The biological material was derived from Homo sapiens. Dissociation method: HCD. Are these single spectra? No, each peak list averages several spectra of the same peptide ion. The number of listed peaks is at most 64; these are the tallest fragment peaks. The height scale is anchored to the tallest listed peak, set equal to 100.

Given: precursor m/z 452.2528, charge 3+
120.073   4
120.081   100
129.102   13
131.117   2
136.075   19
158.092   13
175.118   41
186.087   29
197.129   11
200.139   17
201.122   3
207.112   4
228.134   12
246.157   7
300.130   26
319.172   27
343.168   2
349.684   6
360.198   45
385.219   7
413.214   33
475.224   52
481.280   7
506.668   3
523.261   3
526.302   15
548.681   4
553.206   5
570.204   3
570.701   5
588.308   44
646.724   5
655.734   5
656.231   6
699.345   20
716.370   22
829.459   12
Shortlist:
* NANILLQIDNAR (very strong, 99%)
Elemental formula: C57H99N19O19
Theoretical neutral mass: 1353.7365 Da
Matched intensity: 64%
Residues whose order the peaks leave open: N1-A2
Annotation:
a2: 158.092
y1: 175.118
b2: 186.087
internal-NI-28: 200.139
internal-NI: 228.134
y2: 246.157
b3: 300.130
y3-17: 343.168
y6-18^2: 349.684
y3: 360.198
a4: 385.219
b4: 413.214
y4: 475.224
b5: 526.302
y5: 588.308
y6-17: 699.345
y6: 716.370
y7: 829.459